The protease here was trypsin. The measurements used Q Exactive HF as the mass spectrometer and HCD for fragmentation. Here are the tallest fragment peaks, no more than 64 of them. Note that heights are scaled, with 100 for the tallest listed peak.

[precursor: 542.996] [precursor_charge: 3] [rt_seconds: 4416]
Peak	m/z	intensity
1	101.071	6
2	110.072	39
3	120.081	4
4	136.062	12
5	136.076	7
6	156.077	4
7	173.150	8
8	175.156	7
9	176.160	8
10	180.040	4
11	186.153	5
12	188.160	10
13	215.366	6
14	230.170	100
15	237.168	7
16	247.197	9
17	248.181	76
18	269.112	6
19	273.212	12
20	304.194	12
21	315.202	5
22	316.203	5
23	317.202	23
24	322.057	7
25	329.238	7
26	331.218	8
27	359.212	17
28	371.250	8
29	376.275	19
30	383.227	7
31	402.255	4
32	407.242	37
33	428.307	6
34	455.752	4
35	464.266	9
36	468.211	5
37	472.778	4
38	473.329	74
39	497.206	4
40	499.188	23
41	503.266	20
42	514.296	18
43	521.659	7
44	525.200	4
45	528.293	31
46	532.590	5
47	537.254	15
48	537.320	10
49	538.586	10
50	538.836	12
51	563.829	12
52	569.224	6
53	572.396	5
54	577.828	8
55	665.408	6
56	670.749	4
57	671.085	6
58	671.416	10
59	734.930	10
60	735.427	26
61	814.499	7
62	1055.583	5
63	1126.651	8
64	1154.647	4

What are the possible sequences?
- (tmt)-VVRNDNQVPK(tmt)	confident

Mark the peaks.
101.071 is imm. Q; 230.170 is whole tag; 237.168 is y2++; 329.238 is b1+; 376.275 is y1+; 407.242 is b5++; 428.307 is b2+; 455.752 is b6-NH3++; 464.266 is b6++; 473.329 is y2+; 528.293 is b7++; 537.320 is parent-NH3+++; 572.396 is y3+; 577.828 is b8++; 814.499 is y5+; 1055.583 is b7+; 1126.651 is a8+; 1154.647 is b8+

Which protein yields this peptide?
RPA-related protein RADX (RADX, Q6NSI4), residues 445 to 454.

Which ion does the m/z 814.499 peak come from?
m/z 814.499 is assigned as y5+, that is, the last 5 residues (NQVPK), charge 1+.

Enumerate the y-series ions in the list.
y1, y2, y3 and y5.

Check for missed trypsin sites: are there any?
n = 1; after R3.